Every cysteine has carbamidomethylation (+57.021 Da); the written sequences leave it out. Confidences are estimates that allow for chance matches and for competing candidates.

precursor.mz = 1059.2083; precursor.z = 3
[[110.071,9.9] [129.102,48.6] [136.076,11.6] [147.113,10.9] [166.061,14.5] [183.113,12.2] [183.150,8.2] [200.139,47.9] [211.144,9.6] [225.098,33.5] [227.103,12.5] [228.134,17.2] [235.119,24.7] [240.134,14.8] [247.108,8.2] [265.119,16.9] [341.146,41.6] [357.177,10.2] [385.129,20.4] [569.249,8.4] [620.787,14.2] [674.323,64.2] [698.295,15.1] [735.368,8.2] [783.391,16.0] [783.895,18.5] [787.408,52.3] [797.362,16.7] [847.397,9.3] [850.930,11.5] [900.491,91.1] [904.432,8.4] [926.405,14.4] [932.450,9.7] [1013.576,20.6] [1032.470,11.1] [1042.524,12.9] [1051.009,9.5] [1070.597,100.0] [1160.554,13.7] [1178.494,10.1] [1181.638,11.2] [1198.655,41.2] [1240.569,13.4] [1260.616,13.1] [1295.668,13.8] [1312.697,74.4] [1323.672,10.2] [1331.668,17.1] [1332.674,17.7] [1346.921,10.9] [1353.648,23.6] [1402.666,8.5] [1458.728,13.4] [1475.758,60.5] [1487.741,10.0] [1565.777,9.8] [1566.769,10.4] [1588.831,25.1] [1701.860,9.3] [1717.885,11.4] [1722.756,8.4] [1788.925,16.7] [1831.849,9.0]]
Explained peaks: 674.323 [y7]; 787.408 [y8 +I]; 900.491 [y9 +L]; 1013.576 [y10 +I]; 1070.597 [y11 +G]; 1198.655 [y12 +Q]; 1312.697 [y13 +N]; 1475.758 [y14 +Y]; 1717.885 [y16 +EL]; 1788.925 [y17 +A]; 228.134 [b2 +NI]; 357.177 [b3 +E]; 1032.470 [b9]; 1160.554 [b10 +K]; 1458.728 [b13 +NIA]; 850.930 [b15^2+ +EL]; 1181.638 [y12-NH3]; 1295.668 [y13-NH3]; 200.139 [a2]; 136.076 [immonium Y]
Best candidate: NIEKM(ox)EAAEKNIAELYNQGILISNSGGPR (confidence 99%)
Formula: C135H223N39O47S
Calculated monoisotopic mass: 3174.5979 Da
Intensity explained: 51%
Bond coverage: 14 of 28
Precursor neutral mass: 3174.603 Da
Residues whose order the peaks leave open: N1-I2, K4-E9, N11-I12, E14-L15, S23-R29

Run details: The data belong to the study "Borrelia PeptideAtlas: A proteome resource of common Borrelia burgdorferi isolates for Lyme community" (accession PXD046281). Organism(s): Borreliella burgdorferi. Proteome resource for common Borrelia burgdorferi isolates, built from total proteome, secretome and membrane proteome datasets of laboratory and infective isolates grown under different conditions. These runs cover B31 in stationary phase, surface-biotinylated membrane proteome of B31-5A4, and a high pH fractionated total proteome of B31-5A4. Sample conditions: run type: fraction series; strain: B31-5A4; extract: total proteome, high pH reversed-phase fractionation; fraction: fraction 6.